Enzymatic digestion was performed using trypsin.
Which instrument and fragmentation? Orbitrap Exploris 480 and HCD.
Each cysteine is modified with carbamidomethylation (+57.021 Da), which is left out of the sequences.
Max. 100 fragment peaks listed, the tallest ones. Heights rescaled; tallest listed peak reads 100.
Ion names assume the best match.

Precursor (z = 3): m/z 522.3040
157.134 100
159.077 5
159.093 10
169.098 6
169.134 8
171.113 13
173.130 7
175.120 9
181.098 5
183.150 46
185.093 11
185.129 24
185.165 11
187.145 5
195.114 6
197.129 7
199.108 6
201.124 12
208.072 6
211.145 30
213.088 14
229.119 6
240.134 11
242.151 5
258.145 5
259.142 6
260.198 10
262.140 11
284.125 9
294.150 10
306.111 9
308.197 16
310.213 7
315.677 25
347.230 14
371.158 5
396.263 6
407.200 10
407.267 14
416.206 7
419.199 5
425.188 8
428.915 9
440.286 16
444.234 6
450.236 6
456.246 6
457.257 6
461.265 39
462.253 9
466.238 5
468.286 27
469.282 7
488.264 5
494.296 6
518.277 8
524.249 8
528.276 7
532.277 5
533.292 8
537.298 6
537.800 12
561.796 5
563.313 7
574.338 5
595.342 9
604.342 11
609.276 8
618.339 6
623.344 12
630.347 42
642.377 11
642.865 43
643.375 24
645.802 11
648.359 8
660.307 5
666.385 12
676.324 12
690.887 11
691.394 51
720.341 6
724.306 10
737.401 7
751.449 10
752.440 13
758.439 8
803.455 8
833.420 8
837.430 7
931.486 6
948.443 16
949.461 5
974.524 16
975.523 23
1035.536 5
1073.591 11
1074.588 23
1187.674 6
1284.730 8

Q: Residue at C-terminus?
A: The residue is lysine (K).

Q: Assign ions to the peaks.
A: [(260.198, "y2"), (347.230, "y3"), (462.253, "y4"), (533.292, "y5"), (630.347, "y6"), (315.677, "y6(2+)"), (758.439, "y7"), (974.524, "y9"), (1073.591, "y10"), (537.298, "y10(2+)"), (690.887, "y13(2+)"), (185.129, "b2"), (468.286, "b9(2+)"), (258.145, "y5-H2O(2+)"), (157.134, "a2"), (284.125, "PAD internal"), (308.197, "LPP internal"), (310.213, "PIV internal"), (371.158, "PADS internal"), (407.267, "PPIV internal"), (494.296, "PPIVS internal"), (623.344, "PPIVSE internal")]

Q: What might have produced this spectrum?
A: ALPPIVSEKPADSLK
Confidence in the match: very strong

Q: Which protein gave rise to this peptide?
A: Carboxylesterase (732947, Q1HQ05), residues 329 to 343.

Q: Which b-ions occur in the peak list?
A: b2 and b9.

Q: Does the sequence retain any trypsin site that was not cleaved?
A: No missed cleavages.

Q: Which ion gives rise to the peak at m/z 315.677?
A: m/z: 315.677 | Ion: y6(2+) | Description: the last 6 residues (PADSLK), charge 2+